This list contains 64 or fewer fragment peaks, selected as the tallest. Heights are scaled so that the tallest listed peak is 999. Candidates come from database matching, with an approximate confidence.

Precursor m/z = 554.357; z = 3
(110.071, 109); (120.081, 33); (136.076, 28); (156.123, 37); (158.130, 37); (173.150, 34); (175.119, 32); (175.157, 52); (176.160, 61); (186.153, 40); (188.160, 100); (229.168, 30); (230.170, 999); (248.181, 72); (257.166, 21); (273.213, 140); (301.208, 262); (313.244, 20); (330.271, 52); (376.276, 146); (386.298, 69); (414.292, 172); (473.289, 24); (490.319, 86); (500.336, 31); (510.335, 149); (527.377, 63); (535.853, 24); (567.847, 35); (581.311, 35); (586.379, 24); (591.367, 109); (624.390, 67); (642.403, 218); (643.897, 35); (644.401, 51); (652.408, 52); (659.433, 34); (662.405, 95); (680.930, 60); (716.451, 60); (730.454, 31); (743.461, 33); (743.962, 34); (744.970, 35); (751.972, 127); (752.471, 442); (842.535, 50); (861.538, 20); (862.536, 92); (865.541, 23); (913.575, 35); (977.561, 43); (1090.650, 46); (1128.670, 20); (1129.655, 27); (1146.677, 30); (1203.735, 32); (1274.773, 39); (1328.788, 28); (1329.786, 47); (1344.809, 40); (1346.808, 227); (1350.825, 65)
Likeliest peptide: [TMT6plex]-AILDK[TMT6plex]ATNK[TMT6plex] - near certain
Calculated mass: 1660.0492 Da | Matched intensity: 52% | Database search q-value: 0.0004 | Protein: RNA-binding motif, single-stranded-interacting protein 1 (Rbms1, Q91W59) | Organism: Mus musculus | Measured neutral mass: 1660.049 Da
Peaks accounted for: 230.170 -> cleaved tag, 273.213 -> a1, 301.208 -> b1, 376.276 -> y1, 386.298 -> a2, 414.292 -> b2, 473.289 -> y2-NH3, 490.319 -> y2, 500.336 -> b5++, 510.335 -> y5++, 527.377 -> b3, 535.853 -> b6++, 567.847 -> y6++, 586.379 -> b7++, 591.367 -> y3, 624.390 -> y7++, 642.403 -> b4, 662.405 -> y4, 680.930 -> y8++

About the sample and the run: Sample organism: Mus musculus. Conditions of this sample: strain: C3H/10T1/2; material: cell lysate; extract: 4xS1m aptamer RNA pulldown, RNase A eluate. Cleaved with trypsin. Data were collected with HCD fragmentation on LTQ Orbitrap Elite.